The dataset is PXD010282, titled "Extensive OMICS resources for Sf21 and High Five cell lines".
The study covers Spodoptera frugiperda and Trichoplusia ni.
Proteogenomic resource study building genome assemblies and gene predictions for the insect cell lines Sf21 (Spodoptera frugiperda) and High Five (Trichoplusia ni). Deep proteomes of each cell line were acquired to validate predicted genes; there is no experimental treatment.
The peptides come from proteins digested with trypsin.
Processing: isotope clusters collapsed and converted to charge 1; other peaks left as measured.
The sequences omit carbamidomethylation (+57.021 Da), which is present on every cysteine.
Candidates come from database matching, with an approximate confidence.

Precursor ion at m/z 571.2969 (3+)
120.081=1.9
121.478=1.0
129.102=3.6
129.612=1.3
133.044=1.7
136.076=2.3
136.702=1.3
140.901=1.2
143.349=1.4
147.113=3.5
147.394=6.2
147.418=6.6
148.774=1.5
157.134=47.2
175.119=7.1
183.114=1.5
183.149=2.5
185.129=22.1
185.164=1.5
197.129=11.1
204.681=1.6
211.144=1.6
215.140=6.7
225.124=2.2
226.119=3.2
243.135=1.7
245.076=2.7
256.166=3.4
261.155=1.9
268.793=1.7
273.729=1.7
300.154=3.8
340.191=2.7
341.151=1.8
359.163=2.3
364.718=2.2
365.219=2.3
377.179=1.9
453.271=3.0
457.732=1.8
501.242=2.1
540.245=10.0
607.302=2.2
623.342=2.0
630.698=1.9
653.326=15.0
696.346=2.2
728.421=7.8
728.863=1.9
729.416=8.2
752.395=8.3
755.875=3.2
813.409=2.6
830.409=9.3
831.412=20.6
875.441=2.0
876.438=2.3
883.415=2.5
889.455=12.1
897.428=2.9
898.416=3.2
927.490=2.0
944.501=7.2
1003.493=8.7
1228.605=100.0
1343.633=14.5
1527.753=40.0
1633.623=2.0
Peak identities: [(136.076, "immonium Y"), (157.134, "a2"), (175.119, "y1"), (185.129, "b2"), (226.119, "int(PQ)"), (256.166, "b3"), (300.154, "int(ALD)"), (359.163, "y3-H2O"), (377.179, "y3"), (540.245, "y4"), (653.326, "y5"), (728.863, "y12++"), (752.395, "y6"), (755.875, "y13-NH3++"), (889.455, "y7"), (1003.493, "y8"), (1228.605, "y10"), (1343.633, "y11"), (1527.753, "y13")]
First choice: AIALDPQNHVLYSN(deam)R
Certainty: 98%
Alternative assignments: none close
Elemental formula: C75H118N22O24
Calculated mass: 1710.8689 Da
Precursor mass error: -0.0 ppm
Bonds covered: 11 of 14
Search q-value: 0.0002
From protein: Stress-induced-phosphoprotein 1 (LOC113497453, A0A7E5VWU5)
Position in protein: 30-44
Organism: Trichoplusia ni
Neutral mass: 1710.869 Da
Order taken from the database: A1-I2, P6-Q7, S13-N14